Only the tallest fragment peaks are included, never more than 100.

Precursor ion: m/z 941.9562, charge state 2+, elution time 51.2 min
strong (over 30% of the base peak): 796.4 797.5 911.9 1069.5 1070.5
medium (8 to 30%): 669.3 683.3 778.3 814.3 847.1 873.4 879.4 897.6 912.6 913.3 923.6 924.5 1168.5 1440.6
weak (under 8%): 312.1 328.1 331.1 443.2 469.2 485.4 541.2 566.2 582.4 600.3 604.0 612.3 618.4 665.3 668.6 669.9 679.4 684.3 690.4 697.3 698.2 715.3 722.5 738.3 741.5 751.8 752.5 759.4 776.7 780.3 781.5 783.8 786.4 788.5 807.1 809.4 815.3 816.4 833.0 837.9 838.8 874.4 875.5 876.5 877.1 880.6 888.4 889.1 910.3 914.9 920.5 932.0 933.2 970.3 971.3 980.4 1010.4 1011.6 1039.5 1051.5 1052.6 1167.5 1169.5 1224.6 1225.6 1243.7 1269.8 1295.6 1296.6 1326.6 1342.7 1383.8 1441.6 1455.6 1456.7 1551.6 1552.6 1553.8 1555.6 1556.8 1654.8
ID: MPVDGGGTVPVGGFAGGHVTA
Probability: 90%
Alternatives: none
Modifications: none
Molecular formula: C82H127N23O26S
Intensity explained: 53%
Bond coverage: 14 of 20
Neutral mass: 1881.898 Da
Peptide ends: one end was not made by the enzyme
Assigned peaks: b3 328.1, b4 443.2, y6 541.2, y7 612.3, y16-H2O++ 683.3, b8-H2O 697.3, b8 715.3, y8 759.4, y18++ 778.3, a9 786.4, b9-H2O 796.4, b18++ 797.5, b9 814.3, b9 M+1 815.3, y9 816.4, b19++ 847.1, y10 873.4, y10 M+1 874.4, b20++ 897.6, b11 1010.4, b11 M+1 1011.6, a12 1039.5, y12-H2O 1051.5, y12-H2O M+1 1052.6, y12 1069.5, y12 M+1 1070.5, y13 1168.5, y13 M+1 1169.5, y15 1326.6, b15 1342.7, y17 1440.6, y17 M+1 1441.6, y18 1555.6, y19 1654.8

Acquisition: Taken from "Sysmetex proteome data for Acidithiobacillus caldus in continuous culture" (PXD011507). Species: Acidithiobacillus caldus. Conditions of this sample: strain: DSM 8584; genome: GCF_000175575.2; setting: axenic continuous culture, 38 °C; medium: Mackintosh basal salt medium with 5 mM potassium tetrathionate, pH 2.0. The protease here was trypsin. Spectra from LTQ Orbitrap Elite, fragmentation method CID. Fragment masses are of low resolution, good to about 0.5 m/z.